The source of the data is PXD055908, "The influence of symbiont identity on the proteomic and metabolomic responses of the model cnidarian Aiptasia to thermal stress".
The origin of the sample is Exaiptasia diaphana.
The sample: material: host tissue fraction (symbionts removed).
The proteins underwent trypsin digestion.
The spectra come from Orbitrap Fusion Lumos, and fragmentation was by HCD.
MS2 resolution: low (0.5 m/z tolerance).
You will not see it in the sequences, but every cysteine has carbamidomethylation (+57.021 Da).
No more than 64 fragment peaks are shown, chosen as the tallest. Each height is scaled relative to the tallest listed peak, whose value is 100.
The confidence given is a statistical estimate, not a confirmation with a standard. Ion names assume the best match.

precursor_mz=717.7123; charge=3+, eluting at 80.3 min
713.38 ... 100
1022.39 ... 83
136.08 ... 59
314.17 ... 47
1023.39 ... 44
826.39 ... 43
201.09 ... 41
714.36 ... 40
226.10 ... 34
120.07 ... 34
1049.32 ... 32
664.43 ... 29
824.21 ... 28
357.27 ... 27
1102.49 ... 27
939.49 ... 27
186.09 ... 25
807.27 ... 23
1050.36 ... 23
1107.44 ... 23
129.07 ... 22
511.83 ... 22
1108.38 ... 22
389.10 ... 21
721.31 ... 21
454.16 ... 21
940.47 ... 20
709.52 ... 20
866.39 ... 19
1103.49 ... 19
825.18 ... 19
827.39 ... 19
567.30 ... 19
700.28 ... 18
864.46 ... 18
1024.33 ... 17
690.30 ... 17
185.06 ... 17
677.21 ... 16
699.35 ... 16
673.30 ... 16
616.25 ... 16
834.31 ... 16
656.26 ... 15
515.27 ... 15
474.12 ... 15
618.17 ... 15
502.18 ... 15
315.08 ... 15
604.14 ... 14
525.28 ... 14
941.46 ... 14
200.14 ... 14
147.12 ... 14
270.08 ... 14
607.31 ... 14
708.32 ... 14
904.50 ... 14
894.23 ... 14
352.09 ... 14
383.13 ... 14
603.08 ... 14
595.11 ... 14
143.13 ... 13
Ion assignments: 147.12 [y1 +K] | 515.27 [y5] | 713.38 [y7 +PT] | 357.27 [y7++] | 826.39 [y8 +I] | 939.49 [y9 +I] | 1102.49 [y10 +Y] | 664.43 [y12++ +PQ] | 352.09 [b3 +M[Oxidation]GF] | 824.21 [b8] | 1049.32 [b10 +PQ] | 525.28 [b10++] | 677.21 [b7-H2O] | 616.25 [y6 or y11++] | 120.07 [imm. F] | 136.08 [imm. Y] | 714.36 [y7 13C] | 825.18 [b8 13C] | 827.39 [y8 13C] | 940.47 [y9 13C] | 1050.36 [b10 13C] | 1103.49 [y10 13C]
Putative peptide: M[Oxidation]GFAGNTEPQYIIPTAIAIK (90%)
PTMs: oxidation on M1
Calculated mass: 2150.1082 Da
Mass error: +3.2 ppm
Share of listed intensity explained: 42%
Bond coverage: 8 of 19
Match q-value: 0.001
Source protein: Actin-related protein 3 (A0A913XSP6)
Order not fixed by the main ion series: M1-F3, A4-E8, P9-Q10, P14-T15, A16-I19